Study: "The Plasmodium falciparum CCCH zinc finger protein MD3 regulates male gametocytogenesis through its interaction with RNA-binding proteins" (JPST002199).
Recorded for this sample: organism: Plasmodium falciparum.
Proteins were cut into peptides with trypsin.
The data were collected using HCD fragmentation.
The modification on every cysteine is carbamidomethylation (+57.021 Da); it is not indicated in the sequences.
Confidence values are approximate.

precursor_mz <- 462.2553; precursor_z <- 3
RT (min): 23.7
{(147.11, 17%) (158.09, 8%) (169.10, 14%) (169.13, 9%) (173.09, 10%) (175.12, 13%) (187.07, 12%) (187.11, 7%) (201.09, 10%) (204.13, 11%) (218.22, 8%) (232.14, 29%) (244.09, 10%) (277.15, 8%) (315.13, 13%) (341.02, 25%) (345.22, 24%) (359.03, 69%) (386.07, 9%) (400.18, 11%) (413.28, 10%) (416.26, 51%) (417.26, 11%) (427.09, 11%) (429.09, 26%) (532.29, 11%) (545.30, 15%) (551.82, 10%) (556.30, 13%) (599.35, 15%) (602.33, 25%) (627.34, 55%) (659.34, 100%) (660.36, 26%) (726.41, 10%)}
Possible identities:
* KVNVDAVGGEALGR (confidence 99%)
Modified residues: none | Elemental formula: C58H101N19O20 | Calculated mass: 1383.7470 Da | Error: -2.1 ppm | Share of listed intensity explained: 60% | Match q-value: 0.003 | Measured neutral mass: 1383.744 Da | Termini: one end was not made by the enzyme | Order not shown by the fragments: K1-D5
Interpreted peaks:
m/z 175.12: y1
m/z 232.14: y2
m/z 345.22: y3
m/z 416.26: y4
m/z 545.30: y5
m/z 602.33: y6
m/z 659.34: y7
m/z 556.30: b5
m/z 627.34: b6
m/z 726.41: b7
m/z 158.09: y1-NH3
m/z 599.35: a6
m/z 173.09: int EA-CO
m/z 187.07: int DA
m/z 201.09: int EA
m/z 244.09: int GGE
m/z 315.13: int GGEA
m/z 400.18: int NVDA